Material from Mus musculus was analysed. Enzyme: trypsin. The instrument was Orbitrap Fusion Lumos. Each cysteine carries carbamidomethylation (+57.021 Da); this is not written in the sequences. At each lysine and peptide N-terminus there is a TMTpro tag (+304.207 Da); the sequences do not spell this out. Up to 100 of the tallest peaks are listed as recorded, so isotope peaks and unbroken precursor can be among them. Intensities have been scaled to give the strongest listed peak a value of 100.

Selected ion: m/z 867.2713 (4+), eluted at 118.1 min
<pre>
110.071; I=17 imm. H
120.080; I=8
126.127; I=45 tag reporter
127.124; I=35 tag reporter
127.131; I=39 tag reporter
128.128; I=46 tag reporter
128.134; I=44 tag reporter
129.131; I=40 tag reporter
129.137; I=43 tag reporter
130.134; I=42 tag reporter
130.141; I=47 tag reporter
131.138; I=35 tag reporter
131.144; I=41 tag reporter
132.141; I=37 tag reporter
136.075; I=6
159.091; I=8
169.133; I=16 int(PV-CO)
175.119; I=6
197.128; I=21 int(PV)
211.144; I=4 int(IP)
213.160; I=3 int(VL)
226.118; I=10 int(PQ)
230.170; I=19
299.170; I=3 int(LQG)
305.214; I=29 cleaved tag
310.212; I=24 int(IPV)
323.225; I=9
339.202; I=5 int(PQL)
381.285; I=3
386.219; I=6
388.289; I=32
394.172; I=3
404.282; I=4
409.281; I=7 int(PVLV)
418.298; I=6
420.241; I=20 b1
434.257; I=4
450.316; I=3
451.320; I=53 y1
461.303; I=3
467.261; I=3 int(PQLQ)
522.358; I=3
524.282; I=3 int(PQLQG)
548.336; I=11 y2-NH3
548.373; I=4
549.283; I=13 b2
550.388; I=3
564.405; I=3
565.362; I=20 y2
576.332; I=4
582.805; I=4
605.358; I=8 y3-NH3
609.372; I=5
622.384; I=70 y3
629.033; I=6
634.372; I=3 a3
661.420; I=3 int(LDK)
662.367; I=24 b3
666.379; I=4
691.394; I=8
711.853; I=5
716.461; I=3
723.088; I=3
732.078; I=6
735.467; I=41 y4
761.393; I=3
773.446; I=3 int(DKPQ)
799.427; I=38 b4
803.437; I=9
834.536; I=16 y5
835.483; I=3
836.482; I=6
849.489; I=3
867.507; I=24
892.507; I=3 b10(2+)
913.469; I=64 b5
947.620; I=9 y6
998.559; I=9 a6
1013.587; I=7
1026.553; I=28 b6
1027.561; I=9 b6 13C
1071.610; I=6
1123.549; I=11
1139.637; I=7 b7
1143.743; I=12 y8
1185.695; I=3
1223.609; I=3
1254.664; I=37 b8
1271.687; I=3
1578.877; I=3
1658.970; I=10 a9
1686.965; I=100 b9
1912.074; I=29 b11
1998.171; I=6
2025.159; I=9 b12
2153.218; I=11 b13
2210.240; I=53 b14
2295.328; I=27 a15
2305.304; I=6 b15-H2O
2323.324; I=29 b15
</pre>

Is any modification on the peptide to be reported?
Yes, list deamidation on N1.

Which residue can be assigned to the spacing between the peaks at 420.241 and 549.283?
The spacing comes out at 129.042. That corresponds to glutamate (E), residue mass 129.043.

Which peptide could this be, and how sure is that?
N[Deamidated]ELHNLLDKPQLQGIPVLVLGNK
Confidence in the match: 0.99

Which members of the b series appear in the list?
b1, b2, b3, b4, b5, b6, b7, b8, b9, b10, b11, b12, b13, b14 and b15.

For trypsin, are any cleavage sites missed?
Count: 0.

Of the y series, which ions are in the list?
y1, y2, y3, y4, y5, y6 and y8.

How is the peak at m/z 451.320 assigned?
Identity of m/z 451.320: y1 - the last residue (K), charge 1+.